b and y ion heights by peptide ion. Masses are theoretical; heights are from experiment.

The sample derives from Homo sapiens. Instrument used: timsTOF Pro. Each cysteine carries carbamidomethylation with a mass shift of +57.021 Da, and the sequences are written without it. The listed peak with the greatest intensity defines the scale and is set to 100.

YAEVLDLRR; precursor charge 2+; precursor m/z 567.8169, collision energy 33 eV
mz = 235.108 | relInt = 99.1 | annotation = b2
mz = 331.220 | relInt = 19.8 | annotation = y2
mz = 364.150 | relInt = 73.3 | annotation = b3
mz = 444.304 | relInt = 100.0 | annotation = y3
mz = 463.219 | relInt = 33.6 | annotation = b4
mz = 559.331 | relInt = 56.1 | annotation = y4
mz = 576.303 | relInt = 32.8 | annotation = b5
mz = 672.415 | relInt = 70.7 | annotation = y5
mz = 691.330 | relInt = 63.8 | annotation = b6
mz = 771.484 | relInt = 37.1 | annotation = y6
mz = 960.515 | relInt = 19.0 | annotation = b8

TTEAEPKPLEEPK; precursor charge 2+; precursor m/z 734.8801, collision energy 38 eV
mz = 244.166 | relInt = 67.1 | annotation = y2
mz = 332.145 | relInt = 34.8 | annotation = b3
mz = 373.208 | relInt = 35.4 | annotation = y3
mz = 403.182 | relInt = 42.4 | annotation = b4
mz = 502.251 | relInt = 27.9 | annotation = y4
mz = 532.225 | relInt = 39.2 | annotation = b5
mz = 615.335 | relInt = 28.5 | annotation = y5
mz = 712.388 | relInt = 100.0 | annotation = y6
mz = 757.373 | relInt = 25.3 | annotation = b7
mz = 840.483 | relInt = 38.6 | annotation = y7
mz = 937.535 | relInt = 77.8 | annotation = y8
mz = 967.509 | relInt = 8.2 | annotation = b9
mz = 1066.578 | relInt = 19.6 | annotation = y9
mz = 1096.552 | relInt = 36.1 | annotation = b10
mz = 1137.615 | relInt = 38.6 | annotation = y10
mz = 1225.595 | relInt = 26.0 | annotation = b11
mz = 1266.658 | relInt = 30.4 | annotation = y11

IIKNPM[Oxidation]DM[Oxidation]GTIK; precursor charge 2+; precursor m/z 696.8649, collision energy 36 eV
mz = 355.270 | relInt = 24.8 | annotation = b3
mz = 361.245 | relInt = 29.5 | annotation = y3
mz = 469.313 | relInt = 18.6 | annotation = b4
mz = 565.301 | relInt = 100.0 | annotation = y5
mz = 680.328 | relInt = 42.6 | annotation = y6
mz = 924.417 | relInt = 35.7 | annotation = y8
mz = 975.464 | relInt = 27.9 | annotation = b8
mz = 1038.459 | relInt = 27.1 | annotation = y9
mz = 1166.554 | relInt = 37.2 | annotation = y10

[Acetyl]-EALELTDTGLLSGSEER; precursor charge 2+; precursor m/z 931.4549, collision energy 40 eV
mz = 243.098 | relInt = 100.0 | annotation = b2
mz = 485.224 | relInt = 91.5 | annotation = b4
mz = 598.308 | relInt = 89.8 | annotation = b5
mz = 664.290 | relInt = 94.9 | annotation = y6
mz = 699.356 | relInt = 52.5 | annotation = b6
mz = 777.374 | relInt = 66.1 | annotation = y7
mz = 915.431 | relInt = 39.0 | annotation = b8
mz = 947.479 | relInt = 39.0 | annotation = y9
mz = 1048.527 | relInt = 83.1 | annotation = y10
mz = 1264.602 | relInt = 66.1 | annotation = y12

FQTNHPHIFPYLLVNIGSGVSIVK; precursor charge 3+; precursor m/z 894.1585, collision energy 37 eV
mz = 431.701 | relInt = 89.8 | annotation = b7^2
mz = 446.297 | relInt = 26.3 | annotation = y4
mz = 487.287 | relInt = 21.6 | annotation = y10^2
mz = 488.243 | relInt = 39.9 | annotation = b8^2
mz = 491.225 | relInt = 8.8 | annotation = b4
mz = 536.822 | relInt = 33.8 | annotation = y11^2
mz = 561.778 | relInt = 94.6 | annotation = b9^2
mz = 610.304 | relInt = 31.8 | annotation = b10^2
mz = 689.419 | relInt = 32.4 | annotation = y7
mz = 691.836 | relInt = 39.9 | annotation = b11^2
mz = 725.337 | relInt = 32.4 | annotation = b6
mz = 746.441 | relInt = 48.0 | annotation = y8
mz = 748.378 | relInt = 60.8 | annotation = b12^2
mz = 779.964 | relInt = 45.3 | annotation = y15^2
mz = 804.920 | relInt = 100.0 | annotation = b13^2
mz = 854.454 | relInt = 30.4 | annotation = b14^2
mz = 859.525 | relInt = 26.3 | annotation = y9
mz = 862.395 | relInt = 45.3 | annotation = b7
mz = 911.475 | relInt = 43.9 | annotation = b15^2
mz = 968.017 | relInt = 40.6 | annotation = b16^2
mz = 973.568 | relInt = 16.9 | annotation = y10
mz = 996.528 | relInt = 46.6 | annotation = b17^2
mz = 1072.636 | relInt = 23.6 | annotation = y11
mz = 1118.089 | relInt = 26.3 | annotation = b20^2
mz = 1122.548 | relInt = 43.9 | annotation = b9
mz = 1152.647 | relInt = 15.5 | annotation = y21^2
mz = 1185.720 | relInt = 33.1 | annotation = y12

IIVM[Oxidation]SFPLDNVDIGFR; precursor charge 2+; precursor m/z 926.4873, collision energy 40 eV
mz = 227.175 | relInt = 63.1 | annotation = b2
mz = 326.244 | relInt = 11.9 | annotation = b3
mz = 379.209 | relInt = 85.7 | annotation = y3
mz = 473.279 | relInt = 70.2 | annotation = b4
mz = 492.293 | relInt = 82.1 | annotation = y4
mz = 560.311 | relInt = 64.3 | annotation = b5
mz = 607.320 | relInt = 100.0 | annotation = y5
mz = 706.388 | relInt = 27.4 | annotation = y6
mz = 707.380 | relInt = 40.5 | annotation = b6
mz = 820.431 | relInt = 78.6 | annotation = y7
mz = 935.458 | relInt = 29.8 | annotation = y8
mz = 1032.543 | relInt = 15.5 | annotation = b9
mz = 1145.595 | relInt = 57.1 | annotation = y10
mz = 1146.586 | relInt = 48.8 | annotation = b10